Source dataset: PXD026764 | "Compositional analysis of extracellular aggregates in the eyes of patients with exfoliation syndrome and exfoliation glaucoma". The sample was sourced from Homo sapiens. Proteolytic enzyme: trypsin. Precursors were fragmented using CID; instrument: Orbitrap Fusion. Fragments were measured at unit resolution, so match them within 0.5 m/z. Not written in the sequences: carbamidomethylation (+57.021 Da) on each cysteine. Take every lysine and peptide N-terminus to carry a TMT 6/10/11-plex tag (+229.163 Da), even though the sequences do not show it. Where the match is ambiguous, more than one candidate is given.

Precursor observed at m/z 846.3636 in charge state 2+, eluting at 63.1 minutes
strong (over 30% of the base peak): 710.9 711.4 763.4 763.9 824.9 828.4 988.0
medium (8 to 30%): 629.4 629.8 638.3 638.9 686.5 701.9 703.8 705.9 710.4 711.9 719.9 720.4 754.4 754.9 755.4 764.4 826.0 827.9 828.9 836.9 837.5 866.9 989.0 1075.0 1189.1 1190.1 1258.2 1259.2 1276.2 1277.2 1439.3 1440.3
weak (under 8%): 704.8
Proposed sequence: GTCNYYSNSYSF [near certain, 99%]
Elemental formula: C72[13C]4H103N16[15N]O25S
Error: -0.6 ppm
Backbone bonds with an ion: 6 of 11
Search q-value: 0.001
Species: Homo sapiens
Specificity: one end was not made by the enzyme
Order not fixed by the main ion series: G1-Y5, S11-F12
Matched peaks:
703.8 → y_6
704.8 → y_6 iso1
824.9 → b_5
826.0 → b_5 iso1
836.9 → precursor-H2O++
866.9 → y_7
988.0 → b_6
989.0 → b_6 iso1
1075.0 → b_7
1189.1 → b_8
1190.1 → b_8 iso1
1258.2 → b_9-H2O
1276.2 → b_9
1277.2 → b_9 iso1
1439.3 → b_10
1440.3 → b_10 iso1